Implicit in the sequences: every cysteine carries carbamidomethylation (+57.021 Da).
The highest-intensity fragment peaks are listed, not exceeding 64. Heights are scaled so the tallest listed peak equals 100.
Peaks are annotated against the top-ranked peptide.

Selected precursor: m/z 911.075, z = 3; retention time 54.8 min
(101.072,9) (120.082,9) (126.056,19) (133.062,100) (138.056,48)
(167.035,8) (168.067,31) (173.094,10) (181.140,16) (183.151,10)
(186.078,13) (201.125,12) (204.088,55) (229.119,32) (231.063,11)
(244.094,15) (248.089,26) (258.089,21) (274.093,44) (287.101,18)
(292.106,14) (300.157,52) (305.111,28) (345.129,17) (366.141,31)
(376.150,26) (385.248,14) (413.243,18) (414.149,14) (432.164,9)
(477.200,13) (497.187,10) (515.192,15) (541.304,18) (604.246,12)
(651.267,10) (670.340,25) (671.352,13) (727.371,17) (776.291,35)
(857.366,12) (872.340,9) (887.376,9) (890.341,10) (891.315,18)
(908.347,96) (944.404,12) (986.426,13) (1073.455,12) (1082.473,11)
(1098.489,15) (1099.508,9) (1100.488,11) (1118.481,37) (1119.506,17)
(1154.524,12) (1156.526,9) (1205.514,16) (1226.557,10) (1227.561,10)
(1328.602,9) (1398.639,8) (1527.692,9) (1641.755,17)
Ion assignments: 133.062 [y1 +N], 248.089 [y2 +D], 305.111 [y3 +G], 376.150 [y4 +A], 477.200 [y5 +T], 651.267 [y7 +SS], 908.347 [y9 +PC], 1118.481 [y11 +PL], 1205.514 [y12 +S], 229.119 [b2 +VE], 300.157 [b3 +A], 413.243 [b4 +L], 541.304 [b5 +Q], 670.340 [b6 +E], 727.371 [b7 +G], 1098.489 [b11], 1226.557 [b13 +GA], 1398.639 [b15 +TA], 231.063 [y2-NH3], 287.101 [y3-H2O], 890.341 [y9-H2O], 891.315 [y9-NH3], 1100.488 [y11-H2O], 201.125 [a2], 385.248 [a4], 173.094 [internal-AT], 244.094 [internal-AGD], 604.246 [internal-PCSSTA], 101.072 [immonium Q], 1227.561 [b13 iso1]
Peptide: VEALQEGPGGCGATAQSPLPCSSTAGDN 99%
PTMs: only the fixed ones
Molecular formula: C109H175N33O45S2
Theoretical neutral mass: 2730.1861 Da
Explained intensity: 54%
Bonds covered: 18 of 27
Measured neutral mass: 2730.203 Da

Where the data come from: The sample was sourced from Homo sapiens. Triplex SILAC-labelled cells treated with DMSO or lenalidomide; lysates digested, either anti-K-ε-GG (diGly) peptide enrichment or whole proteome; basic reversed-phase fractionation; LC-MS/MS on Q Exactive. Fragmentation method: HCD.